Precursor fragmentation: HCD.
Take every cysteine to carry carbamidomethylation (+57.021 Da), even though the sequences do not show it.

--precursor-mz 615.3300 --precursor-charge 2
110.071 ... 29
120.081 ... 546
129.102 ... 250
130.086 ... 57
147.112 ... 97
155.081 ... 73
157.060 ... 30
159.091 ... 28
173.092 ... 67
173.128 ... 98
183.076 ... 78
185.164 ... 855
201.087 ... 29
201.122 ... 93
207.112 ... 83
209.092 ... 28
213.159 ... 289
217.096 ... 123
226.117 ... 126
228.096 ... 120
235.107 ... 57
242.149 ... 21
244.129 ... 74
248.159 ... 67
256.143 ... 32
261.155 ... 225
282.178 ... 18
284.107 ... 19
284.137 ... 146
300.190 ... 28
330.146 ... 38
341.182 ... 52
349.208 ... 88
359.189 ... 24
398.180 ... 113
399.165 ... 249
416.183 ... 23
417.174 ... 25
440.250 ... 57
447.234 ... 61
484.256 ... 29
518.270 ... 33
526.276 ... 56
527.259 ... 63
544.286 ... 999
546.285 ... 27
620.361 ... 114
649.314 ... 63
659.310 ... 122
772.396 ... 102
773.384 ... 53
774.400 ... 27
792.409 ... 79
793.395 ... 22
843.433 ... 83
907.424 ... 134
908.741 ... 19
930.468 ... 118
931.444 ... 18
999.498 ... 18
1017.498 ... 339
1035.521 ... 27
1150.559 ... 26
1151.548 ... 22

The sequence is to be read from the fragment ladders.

From precursor m/z 615.3300 and charge 2+, the neutral mass comes to 1228.645 Da.

y series read C-terminus first; origin at water plus a proton (19.018):
y1 147.112: +128.094 = K
y2 261.155: +114.043 = N
y3 447.234: +186.079 = W
y4 544.286: +97.052 = P
y5 659.310: +115.024 = tentatively D
y6 772.396: +113.086 = L/I
y7 843.433: +71.037 = A
y8 930.468: +87.035 = S
y9 1017.498: +87.030 = S
Difference between MH+ and the last y ion: 212.15 = a mass that would fit L/I + V

b-ion series, N-terminus onward, starting at 1.007 (a proton):
b2 213.159: +212.152 = a mass that would fit L/I + V
b3 300.190: +87.031 = S

These steps get as far as [gap 212.152]SSAL[gap 115.024]PWNK, leaving the gaps open. I and L are not distinguished.

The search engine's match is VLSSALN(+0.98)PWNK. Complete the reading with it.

VL weighs 212.152, for the gap of 212.152.
N(+0.98) weighs 115.027, for the gap of 115.024.
Whole peptide: calculated 1228.645 Da, measured 1228.645.

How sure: 99%
Identified fragments: {"y1-H2O": 129.102, "y1-NH3": 130.086, "y1": 147.112, "W immonium": 159.091, "internal LS-CO": 173.128, "a2": 185.164, "internal LS": 201.122, "b2": 213.159, "y2-NH3": 244.129, "internal PW-CO": 256.143, "y2": 261.155, "b3-H2O": 282.178, "internal PW": 284.137, "b3": 300.190, "internal LSSA": 359.189, "internal PWN": 398.180, "internal N(+0.98)PW": 399.165, "b5-H2O": 440.250, "y3": 447.234, "y4-H2O": 526.276, "y4-NH3": 527.259, "y4": 544.286, "y5": 659.310, "y6": 772.396, "y7": 843.433, "y8": 930.468, "y9": 1017.498}